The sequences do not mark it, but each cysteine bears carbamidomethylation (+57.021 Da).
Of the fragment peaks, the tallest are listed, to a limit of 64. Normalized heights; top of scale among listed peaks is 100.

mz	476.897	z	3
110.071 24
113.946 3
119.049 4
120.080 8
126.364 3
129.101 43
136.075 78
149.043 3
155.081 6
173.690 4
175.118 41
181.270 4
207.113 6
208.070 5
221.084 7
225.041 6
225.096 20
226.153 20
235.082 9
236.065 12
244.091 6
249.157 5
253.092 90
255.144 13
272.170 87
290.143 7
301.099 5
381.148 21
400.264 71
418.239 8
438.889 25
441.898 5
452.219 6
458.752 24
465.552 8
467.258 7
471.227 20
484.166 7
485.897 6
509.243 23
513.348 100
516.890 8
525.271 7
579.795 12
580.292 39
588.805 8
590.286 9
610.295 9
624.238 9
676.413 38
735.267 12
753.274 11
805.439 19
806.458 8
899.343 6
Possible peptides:
1) DHQDQEYIKPR 0.99
Mods: none
Molecular formula: C61H93N19O21
Matched intensity: 71%
Protein's organism: Homo sapiens
Measured neutral mass: 1427.669 Da
Peak identities: 110.071: Imm-H, 136.075: Imm-Y, 175.118: y1, 225.096: a2, 226.153: int. KP, 235.082: b2-H2O, 244.091: int. QD, 253.092: b2, 255.144: y2-NH3, 272.170: y2, 381.148: b3, 400.264: y3, 467.258: y7 2+, 471.227: precursor-NH3 3+, 513.348: y4, 579.795: y9-H2O 2+, 580.292: y9-NH3 2+, 588.805: y9 2+, 624.238: b5, 676.413: y5, 735.267: b6-H2O, 753.274: b6

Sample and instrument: Source organism: Homo sapiens. How were the ions fragmented? By HCD.